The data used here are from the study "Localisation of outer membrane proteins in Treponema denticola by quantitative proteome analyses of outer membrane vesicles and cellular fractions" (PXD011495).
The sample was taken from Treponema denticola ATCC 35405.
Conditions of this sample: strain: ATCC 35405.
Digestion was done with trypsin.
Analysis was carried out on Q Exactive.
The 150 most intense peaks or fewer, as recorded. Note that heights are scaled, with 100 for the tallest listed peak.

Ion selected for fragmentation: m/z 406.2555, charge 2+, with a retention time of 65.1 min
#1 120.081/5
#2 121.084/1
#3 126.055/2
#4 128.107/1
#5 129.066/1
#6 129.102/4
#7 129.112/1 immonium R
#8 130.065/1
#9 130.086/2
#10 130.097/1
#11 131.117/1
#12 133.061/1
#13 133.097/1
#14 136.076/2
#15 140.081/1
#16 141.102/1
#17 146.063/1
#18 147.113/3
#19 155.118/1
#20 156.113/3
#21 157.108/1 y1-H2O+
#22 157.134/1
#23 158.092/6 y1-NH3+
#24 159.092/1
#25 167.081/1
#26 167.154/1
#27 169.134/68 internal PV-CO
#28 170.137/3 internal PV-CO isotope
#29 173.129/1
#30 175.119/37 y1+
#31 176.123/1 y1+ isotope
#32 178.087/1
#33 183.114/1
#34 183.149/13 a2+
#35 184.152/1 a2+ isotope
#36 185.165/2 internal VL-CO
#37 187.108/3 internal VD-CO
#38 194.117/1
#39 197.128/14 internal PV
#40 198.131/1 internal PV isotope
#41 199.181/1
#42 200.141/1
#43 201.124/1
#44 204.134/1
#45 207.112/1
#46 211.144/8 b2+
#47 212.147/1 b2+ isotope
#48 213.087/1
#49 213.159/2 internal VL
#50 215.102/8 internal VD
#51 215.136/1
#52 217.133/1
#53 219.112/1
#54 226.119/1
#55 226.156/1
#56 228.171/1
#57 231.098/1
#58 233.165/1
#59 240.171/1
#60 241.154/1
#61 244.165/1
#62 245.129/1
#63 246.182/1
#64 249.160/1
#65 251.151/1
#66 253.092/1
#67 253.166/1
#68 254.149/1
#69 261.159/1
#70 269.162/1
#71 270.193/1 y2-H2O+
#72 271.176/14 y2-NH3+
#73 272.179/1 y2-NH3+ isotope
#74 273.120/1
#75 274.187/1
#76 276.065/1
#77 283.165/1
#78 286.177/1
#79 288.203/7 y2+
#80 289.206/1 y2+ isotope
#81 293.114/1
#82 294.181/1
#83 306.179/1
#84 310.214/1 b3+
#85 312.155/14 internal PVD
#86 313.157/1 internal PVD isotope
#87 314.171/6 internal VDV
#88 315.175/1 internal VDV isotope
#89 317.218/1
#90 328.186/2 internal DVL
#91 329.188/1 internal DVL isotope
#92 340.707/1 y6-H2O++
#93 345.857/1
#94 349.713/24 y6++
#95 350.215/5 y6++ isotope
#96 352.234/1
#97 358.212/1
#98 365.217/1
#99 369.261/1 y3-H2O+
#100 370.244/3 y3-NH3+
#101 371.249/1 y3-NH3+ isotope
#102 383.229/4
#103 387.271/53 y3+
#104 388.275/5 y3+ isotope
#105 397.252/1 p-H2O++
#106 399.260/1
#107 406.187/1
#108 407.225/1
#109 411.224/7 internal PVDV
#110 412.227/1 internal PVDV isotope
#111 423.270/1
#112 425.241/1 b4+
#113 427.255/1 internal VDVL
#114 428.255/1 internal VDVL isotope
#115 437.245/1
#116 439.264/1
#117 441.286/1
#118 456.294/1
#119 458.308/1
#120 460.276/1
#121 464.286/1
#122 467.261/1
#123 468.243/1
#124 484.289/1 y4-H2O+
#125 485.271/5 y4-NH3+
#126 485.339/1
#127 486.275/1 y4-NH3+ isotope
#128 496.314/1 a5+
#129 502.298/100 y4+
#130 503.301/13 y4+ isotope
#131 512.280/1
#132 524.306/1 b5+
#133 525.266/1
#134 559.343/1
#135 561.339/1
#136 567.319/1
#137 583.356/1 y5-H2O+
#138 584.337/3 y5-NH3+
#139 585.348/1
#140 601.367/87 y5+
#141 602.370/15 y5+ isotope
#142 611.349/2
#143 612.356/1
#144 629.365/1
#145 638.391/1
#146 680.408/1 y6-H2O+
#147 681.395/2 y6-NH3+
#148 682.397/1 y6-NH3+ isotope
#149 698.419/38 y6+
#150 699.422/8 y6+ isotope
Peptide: LPVDVLR - very strong
PTMs: none
Formula: C37H66N10O10
Calculated monoisotopic mass: 810.4963 Da
Intensity explained: 91%
Cleavages seen: 6 of 6
Neutral mass: 810.496 Da
Cleavage: one end was not made by the enzyme